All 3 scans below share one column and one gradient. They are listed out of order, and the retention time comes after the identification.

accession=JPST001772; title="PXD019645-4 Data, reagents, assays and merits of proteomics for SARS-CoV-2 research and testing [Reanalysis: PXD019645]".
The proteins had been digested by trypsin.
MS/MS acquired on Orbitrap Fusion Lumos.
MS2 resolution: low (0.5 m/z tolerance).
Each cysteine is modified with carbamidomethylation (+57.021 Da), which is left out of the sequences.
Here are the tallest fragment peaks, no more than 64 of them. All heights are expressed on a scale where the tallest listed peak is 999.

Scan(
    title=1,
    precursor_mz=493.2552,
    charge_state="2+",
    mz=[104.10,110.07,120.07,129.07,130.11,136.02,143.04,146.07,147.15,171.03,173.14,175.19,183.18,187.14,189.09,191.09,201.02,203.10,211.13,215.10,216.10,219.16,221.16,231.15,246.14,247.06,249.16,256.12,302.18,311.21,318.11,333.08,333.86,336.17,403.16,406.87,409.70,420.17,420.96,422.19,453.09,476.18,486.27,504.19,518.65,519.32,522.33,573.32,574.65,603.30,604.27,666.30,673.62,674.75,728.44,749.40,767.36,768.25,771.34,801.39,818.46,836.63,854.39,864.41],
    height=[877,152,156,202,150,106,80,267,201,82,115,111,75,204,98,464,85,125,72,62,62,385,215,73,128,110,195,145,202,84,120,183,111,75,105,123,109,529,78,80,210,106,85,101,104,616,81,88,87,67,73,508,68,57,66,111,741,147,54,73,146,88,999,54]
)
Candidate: MSTFVSSVK
Confidence: 99%
Annotation: 854.39 [y8], 767.36 [y7], 519.32 [y5], 420.17 [y4], 666.30 [y6], 191.09 [a2], 219.16 [b2], 129.07 [y1-H2O], 333.08 [y3], 120.07 [immonium F], 768.25 [y7 isotope], 246.14 [y2], 749.40 [y7-H2O], 403.16 [y4-NH3], 201.02 [b2-H2O]
tR = 7.3 min

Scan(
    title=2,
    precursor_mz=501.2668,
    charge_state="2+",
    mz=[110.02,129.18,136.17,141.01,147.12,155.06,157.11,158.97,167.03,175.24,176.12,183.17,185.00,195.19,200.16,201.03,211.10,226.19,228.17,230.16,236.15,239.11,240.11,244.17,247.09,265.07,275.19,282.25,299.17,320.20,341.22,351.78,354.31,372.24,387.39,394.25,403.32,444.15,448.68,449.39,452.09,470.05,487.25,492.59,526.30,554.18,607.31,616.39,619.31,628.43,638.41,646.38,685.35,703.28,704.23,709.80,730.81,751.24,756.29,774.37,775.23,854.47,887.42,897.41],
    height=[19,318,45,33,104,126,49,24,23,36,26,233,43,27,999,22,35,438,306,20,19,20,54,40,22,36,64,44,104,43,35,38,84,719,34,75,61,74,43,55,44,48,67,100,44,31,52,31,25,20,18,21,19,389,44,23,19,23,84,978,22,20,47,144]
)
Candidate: NLASEDPKK
Confidence: 99%
Annotation: 200.16 [a2], 774.37 [y7], 372.24 [y3], 703.28 [y6], 129.18 [y1-H2O], 228.17 [b2], 147.12 [y1], 299.17 [b3], 492.59 [p-H2O 2+], 354.31 [y3-H2O], 756.29 [y7-H2O], 275.19 [y2], 887.42 [y8], 704.23 [y6 isotope], 282.25 [b3-NH3], 244.17 [y4 2+], 211.10 [b2-NH3], 616.39 [y5], 775.23 [y7 isotope], 685.35 [y6-H2O]
tR = 2.8 min

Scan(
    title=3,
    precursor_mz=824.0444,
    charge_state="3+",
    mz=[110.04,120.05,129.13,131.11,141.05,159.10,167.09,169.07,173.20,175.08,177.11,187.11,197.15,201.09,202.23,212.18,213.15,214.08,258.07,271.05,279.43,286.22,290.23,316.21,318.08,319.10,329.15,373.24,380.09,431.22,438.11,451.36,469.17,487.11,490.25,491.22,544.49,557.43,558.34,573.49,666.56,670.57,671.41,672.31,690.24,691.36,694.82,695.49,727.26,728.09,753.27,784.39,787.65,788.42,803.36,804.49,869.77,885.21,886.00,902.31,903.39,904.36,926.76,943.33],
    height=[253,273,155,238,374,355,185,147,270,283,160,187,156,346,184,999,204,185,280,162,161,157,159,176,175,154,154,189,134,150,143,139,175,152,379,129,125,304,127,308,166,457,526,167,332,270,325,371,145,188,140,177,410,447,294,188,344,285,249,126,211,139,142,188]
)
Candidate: VNGFSNNYWGWGGEDDDLRLR
Confidence: 99%
Annotation: 787.65 [y6], 159.10 [immonium W], 869.77 [y14 2+], 694.82 [y12 2+], 573.49 [y10 2+], 557.43 [y4], 175.08 [y1], 120.05 [immonium F], 666.56 [y11 2+], 271.05 [b3], 279.43 [y4 2+], 197.15 [b2-NH3], 926.76 [y15 2+], 753.27 [y19 3+], 558.34 [y4 isotope], 902.31 [y7]
tR = 13.0 min